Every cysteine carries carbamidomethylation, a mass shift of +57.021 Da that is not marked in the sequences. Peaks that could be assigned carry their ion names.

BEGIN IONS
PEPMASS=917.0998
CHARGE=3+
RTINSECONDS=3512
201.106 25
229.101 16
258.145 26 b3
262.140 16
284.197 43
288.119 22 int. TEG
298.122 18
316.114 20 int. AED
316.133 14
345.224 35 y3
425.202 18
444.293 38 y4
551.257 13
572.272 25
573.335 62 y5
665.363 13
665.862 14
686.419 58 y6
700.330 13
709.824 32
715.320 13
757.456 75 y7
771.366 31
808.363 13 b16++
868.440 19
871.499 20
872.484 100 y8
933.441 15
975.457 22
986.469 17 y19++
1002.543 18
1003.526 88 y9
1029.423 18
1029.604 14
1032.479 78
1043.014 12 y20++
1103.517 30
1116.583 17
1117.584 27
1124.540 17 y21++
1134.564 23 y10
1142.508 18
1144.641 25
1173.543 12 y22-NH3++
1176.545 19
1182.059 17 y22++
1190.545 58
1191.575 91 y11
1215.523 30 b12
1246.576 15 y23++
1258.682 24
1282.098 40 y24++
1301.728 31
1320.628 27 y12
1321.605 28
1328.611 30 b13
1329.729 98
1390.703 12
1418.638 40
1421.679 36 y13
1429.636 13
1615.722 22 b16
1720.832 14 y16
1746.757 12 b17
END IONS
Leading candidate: SVAEDYLGGHGEITEGMMN(deam)AIEVGIR - 99%
Elemental formula: C116H185N31O42S2 | Precursor mass error: +1.5 ppm | Cleavages seen: 19 of 25 | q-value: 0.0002 | Protein match: NAD-reducing hydrogenase HoxS subunit beta (hoxH, P22320) | Protein positions: 428-453 | Species: Cupriavidus necator | Observed mass: 2748.278 Da

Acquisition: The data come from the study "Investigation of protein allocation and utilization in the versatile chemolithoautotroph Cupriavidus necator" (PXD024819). Source organism: Cupriavidus necator H16. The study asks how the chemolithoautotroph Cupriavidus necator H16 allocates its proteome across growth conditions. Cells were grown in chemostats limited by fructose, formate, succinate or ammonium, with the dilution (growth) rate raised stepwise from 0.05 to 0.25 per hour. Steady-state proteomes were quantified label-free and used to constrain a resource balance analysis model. Sample conditions: strain: H16 (DSM 428); genome: GCA_000009285.2; material: whole cells; setting: chemostat steady state; medium: minimal medium, ammonium limitation (fructose carbon source); dilution rate: 0.20 per hour. Digestion: trypsin. Data were collected with HCD fragmentation on Q Exactive HF.